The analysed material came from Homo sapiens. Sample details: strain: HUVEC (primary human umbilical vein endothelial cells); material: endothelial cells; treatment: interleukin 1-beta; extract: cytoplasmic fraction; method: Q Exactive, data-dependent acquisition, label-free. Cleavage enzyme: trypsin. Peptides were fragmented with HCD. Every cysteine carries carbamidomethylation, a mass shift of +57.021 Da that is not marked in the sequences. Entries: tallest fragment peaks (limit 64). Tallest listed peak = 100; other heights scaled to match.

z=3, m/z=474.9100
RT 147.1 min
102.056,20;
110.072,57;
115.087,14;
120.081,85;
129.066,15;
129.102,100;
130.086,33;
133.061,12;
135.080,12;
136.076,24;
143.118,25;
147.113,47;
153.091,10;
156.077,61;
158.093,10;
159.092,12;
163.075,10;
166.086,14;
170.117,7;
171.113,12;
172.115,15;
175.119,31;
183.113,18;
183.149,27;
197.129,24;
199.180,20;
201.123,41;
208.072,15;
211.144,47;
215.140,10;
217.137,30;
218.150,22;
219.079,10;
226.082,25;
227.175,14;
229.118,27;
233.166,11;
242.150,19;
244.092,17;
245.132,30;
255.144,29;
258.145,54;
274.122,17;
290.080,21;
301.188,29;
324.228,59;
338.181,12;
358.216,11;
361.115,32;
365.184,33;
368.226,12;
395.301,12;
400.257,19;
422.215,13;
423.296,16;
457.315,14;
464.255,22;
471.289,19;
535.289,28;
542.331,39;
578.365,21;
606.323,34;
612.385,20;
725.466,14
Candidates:
  MLLCEAVAAVM(+15.99)AK - 99%
Modified residues: oxidation on M11; Formula: C60H107N15O18S3; Calculated monoisotopic mass: 1421.7081 Da; Mass error: +0.1 ppm; Explained intensity: 38%; Bond coverage: 8 of 12; Neutral mass: 1421.708 Da; Residues whose order the peaks leave open: M1-L2, C4-V7
Ion assignments: immonium E = 102.056, y1-H2O = 129.102, y1-NH3 = 130.086, y1 = 147.113, y2-NH3 = 201.123, a2 = 217.137, y2 = 218.150, internal AVA = 242.150, b2 = 245.132, y3-CH4SO = 301.188, b3 = 358.216, internal CEA = 361.115, y3 = 365.184, y4-CH4SO = 400.257, y4 = 464.255, y5-CH4SO = 471.289, y5 = 535.289, y6-CH4SO = 542.331, y6 = 606.323